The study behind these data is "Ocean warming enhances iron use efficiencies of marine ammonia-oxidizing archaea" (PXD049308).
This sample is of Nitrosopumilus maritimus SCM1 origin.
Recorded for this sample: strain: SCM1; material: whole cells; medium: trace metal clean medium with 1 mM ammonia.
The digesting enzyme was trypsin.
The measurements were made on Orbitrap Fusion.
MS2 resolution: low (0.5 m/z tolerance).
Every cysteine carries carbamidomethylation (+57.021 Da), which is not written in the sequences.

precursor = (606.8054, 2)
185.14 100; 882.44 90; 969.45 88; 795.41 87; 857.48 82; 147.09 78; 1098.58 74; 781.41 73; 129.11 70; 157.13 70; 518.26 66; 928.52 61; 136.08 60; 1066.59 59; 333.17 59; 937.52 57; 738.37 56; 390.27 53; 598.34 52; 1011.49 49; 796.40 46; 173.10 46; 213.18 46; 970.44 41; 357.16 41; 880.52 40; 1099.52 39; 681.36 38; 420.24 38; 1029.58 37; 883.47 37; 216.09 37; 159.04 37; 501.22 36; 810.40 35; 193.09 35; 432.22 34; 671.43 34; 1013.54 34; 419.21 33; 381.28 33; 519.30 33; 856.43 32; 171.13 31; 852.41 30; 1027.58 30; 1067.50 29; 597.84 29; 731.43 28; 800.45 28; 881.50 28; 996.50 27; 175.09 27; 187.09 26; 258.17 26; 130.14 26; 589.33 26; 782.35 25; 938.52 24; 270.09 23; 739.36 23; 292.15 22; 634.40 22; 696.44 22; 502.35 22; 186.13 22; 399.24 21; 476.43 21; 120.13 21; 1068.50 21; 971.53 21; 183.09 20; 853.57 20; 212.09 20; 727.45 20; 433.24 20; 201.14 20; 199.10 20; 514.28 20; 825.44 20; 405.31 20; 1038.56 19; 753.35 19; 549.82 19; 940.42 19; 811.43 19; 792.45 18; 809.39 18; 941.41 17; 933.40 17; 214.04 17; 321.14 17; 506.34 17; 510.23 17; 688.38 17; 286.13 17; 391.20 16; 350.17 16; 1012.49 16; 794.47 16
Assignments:
147.09	y1
781.41	b7
129.11	a1
1066.59	b10
333.17	y3
937.52	b9
880.52	b8
432.22	y4
419.21	b3
1067.50	b10 isotope
597.84	precursor-H2O++
881.50	b8 isotope
258.17	y2-H2O
782.35	b7 isotope
938.52	b9 isotope
634.40	b6
120.13	immonium F
1038.56	y10-H2O or a10
286.13	b2-H2O
794.47	y8
Peptide: RFDGSAFVGEK, probability 99%
Elemental formula: C54H81N15O17 | Theoretical neutral mass: 1211.5935 Da | Mass error: +2.3 ppm | Bonds covered: 6 of 10 | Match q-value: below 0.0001 | Taxon: Nitrosopumilus maritimus